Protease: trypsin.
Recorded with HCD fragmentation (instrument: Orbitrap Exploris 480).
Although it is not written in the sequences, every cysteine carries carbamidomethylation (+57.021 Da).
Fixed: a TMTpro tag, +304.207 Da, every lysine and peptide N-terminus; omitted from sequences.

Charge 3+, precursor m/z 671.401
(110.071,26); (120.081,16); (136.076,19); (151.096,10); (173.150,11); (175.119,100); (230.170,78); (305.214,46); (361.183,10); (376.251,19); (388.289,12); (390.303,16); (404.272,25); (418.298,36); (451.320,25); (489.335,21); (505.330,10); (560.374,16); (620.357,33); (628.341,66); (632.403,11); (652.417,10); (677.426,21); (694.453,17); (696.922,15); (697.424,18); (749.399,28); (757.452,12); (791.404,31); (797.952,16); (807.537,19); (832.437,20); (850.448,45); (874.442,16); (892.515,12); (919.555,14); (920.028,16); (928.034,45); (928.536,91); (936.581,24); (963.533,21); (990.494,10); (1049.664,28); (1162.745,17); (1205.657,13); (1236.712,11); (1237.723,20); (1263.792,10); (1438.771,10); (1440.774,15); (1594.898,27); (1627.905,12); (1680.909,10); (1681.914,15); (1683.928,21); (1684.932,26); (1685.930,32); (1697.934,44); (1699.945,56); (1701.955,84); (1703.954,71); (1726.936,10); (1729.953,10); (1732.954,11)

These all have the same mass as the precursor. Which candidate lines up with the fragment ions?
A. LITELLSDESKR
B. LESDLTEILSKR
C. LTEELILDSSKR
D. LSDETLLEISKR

Option: D; peptide: LSDETLLEISKR. How many b and y ions match? 6 for A, 14 for B, 6 for C and 19 for D.

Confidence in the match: high
Marked peaks: 175.119: y(1) | 305.214: tag ion | 390.303: a(1) | 404.272: y(4)++ | 418.298: b(1) | 505.330: b(2) | 620.357: b(3) | 632.403: y(8)++ | 677.426: y(3)-NH3 | 694.453: y(3) | 696.922: y(9)++ | 697.424: y(9)++ isotope | 749.399: b(4) | 797.952: y(11)++ | 807.537: y(4) | 832.437: b(5)-H2O | 850.448: b(5) | 936.581: y(5) | 963.533: b(6) | 1049.664: y(6) | 1162.745: y(7) | 1205.657: b(8) | 1263.792: y(8) | 1594.898: y(11)